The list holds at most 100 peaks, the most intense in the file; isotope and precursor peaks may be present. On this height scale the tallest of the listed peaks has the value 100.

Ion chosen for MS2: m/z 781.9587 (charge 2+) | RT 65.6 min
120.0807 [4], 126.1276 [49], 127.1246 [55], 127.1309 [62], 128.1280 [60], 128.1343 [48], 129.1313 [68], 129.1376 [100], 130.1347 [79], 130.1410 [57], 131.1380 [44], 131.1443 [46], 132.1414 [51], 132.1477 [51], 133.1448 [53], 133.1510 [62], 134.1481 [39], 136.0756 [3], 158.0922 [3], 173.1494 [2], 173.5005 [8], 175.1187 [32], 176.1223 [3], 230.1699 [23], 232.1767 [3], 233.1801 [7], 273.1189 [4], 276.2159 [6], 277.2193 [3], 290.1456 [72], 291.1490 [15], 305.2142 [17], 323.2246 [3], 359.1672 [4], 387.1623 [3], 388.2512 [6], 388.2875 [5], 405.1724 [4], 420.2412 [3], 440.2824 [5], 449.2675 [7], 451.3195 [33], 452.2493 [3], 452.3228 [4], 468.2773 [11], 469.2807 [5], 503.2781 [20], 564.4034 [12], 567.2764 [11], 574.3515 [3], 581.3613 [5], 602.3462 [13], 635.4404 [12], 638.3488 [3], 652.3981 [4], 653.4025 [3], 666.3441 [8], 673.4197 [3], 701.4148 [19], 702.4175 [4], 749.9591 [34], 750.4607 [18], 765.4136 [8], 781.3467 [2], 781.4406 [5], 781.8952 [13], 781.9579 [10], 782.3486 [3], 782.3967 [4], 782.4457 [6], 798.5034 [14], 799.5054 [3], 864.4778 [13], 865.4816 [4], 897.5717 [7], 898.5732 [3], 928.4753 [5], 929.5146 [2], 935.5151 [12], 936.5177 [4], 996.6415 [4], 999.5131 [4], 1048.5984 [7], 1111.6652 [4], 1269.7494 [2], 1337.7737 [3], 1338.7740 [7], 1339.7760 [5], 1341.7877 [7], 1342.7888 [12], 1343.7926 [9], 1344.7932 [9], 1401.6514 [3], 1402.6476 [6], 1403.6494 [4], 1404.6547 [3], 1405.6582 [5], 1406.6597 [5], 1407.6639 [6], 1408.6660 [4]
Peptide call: (+304.21)-M(+15.99)DVVYALK(+304.21)
Confidence in the match: 0.99
Formula: C59[13C]14H121N11[15N]4O19S; Precursor error: -0.4 ppm; Explained intensity: 76%; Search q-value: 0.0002; Stretches of unproven order: none
What each peak is:
reporter ion: 126.1276
reporter ion: 127.1246
reporter ion: 127.1309
reporter ion: 128.1280
reporter ion: 128.1343
reporter ion: 129.1313
reporter ion: 129.1376
reporter ion: 130.1347
reporter ion: 130.1410
reporter ion: 131.1380
reporter ion: 131.1443
reporter ion: 132.1414
reporter ion: 132.1477
reporter ion: 133.1448
reporter ion: 133.1510
reporter ion: 134.1481
Y immonium: 136.0756
intact tag: 305.2142
y1: 451.3195
b1: 452.2493
y1 M+1: 452.3228
b2-CH4SO: 503.2781
y2: 564.4034
b2: 567.2764
b3-CH4SO: 602.3462
y3: 635.4404
a3: 638.3488
b3: 666.3441
b4-CH4SO: 701.4148
b4-CH4SO M+1: 702.4175
p-CH4SO^2+: 749.9591
p-CH4SO^2+ M+1: 750.4607
b4: 765.4136
p^2+: 781.9579
y4: 798.5034
y4 M+1: 799.5054
b5-CH4SO: 864.4778
b5-CH4SO M+1: 865.4816
y5: 897.5717
y5 M+1: 898.5732
b5: 928.4753
b6-CH4SO: 935.5151
b6-CH4SO M+1: 936.5177
y6: 996.6415
b6: 999.5131
b7-CH4SO: 1048.5984
y7: 1111.6652

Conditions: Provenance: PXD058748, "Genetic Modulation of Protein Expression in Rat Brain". The sample was prepared from Rattus norvegicus. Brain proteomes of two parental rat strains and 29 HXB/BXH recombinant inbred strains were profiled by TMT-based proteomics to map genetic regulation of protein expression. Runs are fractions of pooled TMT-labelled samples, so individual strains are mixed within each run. Experimental condition: material: whole brain. Digestion of the proteins employed trypsin. The fragmentation method was HCD, and the measurements were made on Orbitrap Fusion.